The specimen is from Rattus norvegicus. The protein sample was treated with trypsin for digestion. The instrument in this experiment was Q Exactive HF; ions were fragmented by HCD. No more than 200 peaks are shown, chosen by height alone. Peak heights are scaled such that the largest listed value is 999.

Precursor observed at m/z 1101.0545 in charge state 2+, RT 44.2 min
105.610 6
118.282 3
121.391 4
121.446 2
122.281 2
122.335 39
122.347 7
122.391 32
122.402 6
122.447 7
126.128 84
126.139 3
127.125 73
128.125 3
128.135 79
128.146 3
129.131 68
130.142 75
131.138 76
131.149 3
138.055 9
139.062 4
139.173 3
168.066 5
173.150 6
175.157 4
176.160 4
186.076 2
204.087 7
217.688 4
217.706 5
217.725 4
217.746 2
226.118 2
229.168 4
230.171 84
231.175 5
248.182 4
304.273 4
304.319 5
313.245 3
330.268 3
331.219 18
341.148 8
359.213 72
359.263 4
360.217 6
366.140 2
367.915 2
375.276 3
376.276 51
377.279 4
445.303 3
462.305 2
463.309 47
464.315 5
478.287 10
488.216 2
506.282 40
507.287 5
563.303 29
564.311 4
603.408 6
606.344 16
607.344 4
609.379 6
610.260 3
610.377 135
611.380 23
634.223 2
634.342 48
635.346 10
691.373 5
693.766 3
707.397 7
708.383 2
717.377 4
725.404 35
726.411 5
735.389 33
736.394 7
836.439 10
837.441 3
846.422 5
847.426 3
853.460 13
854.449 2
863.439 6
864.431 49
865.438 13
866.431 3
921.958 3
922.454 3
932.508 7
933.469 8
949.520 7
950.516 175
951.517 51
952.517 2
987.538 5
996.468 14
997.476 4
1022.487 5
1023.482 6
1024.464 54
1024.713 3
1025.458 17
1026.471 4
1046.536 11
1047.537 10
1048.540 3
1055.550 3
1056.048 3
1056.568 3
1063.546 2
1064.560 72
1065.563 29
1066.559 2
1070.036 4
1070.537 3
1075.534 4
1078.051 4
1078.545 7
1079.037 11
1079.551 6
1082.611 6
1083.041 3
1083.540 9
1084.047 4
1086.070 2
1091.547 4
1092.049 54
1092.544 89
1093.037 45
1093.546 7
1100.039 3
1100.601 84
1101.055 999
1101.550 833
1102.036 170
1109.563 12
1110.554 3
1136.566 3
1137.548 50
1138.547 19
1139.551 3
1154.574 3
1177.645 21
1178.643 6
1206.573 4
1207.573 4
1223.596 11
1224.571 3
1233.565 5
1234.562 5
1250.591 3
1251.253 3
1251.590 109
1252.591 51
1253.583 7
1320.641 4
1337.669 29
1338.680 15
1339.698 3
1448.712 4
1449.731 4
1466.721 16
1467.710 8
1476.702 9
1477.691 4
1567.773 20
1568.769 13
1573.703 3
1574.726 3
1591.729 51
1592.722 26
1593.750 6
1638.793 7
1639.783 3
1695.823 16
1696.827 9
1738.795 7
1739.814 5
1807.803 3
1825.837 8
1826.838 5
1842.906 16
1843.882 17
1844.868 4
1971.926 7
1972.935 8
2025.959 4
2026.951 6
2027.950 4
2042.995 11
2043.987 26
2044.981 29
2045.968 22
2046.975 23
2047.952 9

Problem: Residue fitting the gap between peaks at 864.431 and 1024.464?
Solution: The gap amounts to 160.033; the matching residue is cysteine (C) with carbamidomethylation at residue mass 160.031.

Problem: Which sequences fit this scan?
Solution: [TMT6plex]-EFGATEC[Carbamidomethyl]INPQDFSK[TMT6plex]
Posterior probability: 0.99

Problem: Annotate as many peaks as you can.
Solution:
126.128,reporter
127.125,reporter
128.125,reporter
128.135,reporter
129.131,reporter
130.142,reporter
131.138,reporter
131.149,reporter
226.118,int PQ
230.171,intact tag
231.175,intact tag isotope
331.219,a1
341.148,int PQD
359.213,b1
360.217,b1 isotope
376.276,y1
377.279,y1 isotope
463.309,y2
464.315,y2 isotope
478.287,a2
488.216,int PQDF
506.282,b2
507.287,b2 isotope
563.303,b3
564.311,b3 isotope
606.344,a4
607.344,a4 isotope
610.377,y3
611.380,y3 isotope
634.342,b4
635.346,b4 isotope
707.397,y4-H2O
708.383,y4-NH3
717.377,b5-H2O
725.404,y4
726.411,y4 isotope
735.389,b5
736.394,b5 isotope
836.439,y5-NH3
837.441,y5-NH3 isotope
846.422,b6-H2O
847.426,b6-H2O isotope
853.460,y5
864.431,b6
865.438,b6 isotope
921.958,y14++
922.454,y14++ isotope
932.508,y6-H2O
950.516,y6
951.517,y6 isotope
952.517,y6 2nd isotope
996.468,a7
997.476,a7 isotope
1024.464,b7
1064.560,y7
1065.563,y7 isotope
1066.559,y7 2nd isotope
1092.049,prec-H2O++
1092.544,prec-NH3++
1093.037,prec-NH3++ isotope
1093.546,prec-NH3++ 2nd isotope
1101.055,prec++
1101.550,prec++ isotope
1137.548,b8
1138.547,b8 isotope
1139.551,b8 2nd isotope
1177.645,y8
1178.643,y8 isotope
1223.596,a9
1251.590,b9
1252.591,b9 isotope
1253.583,b9 2nd isotope
1320.641,y9-NH3
1337.669,y9
1338.680,y9 isotope
1448.712,y10-H2O
1466.721,y10
1476.702,b11
1567.773,y11
1568.769,y11 isotope
1591.729,b12
1592.722,b12 isotope
1638.793,y12
1639.783,y12 isotope
1695.823,y13
1696.827,y13 isotope
1738.795,b13
1825.837,b14
1826.838,b14 isotope
1842.906,y14

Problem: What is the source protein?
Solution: Alcohol dehydrogenase class-3 (Adh5, P12711), residues 234 to 248 (shared; other genes: 1).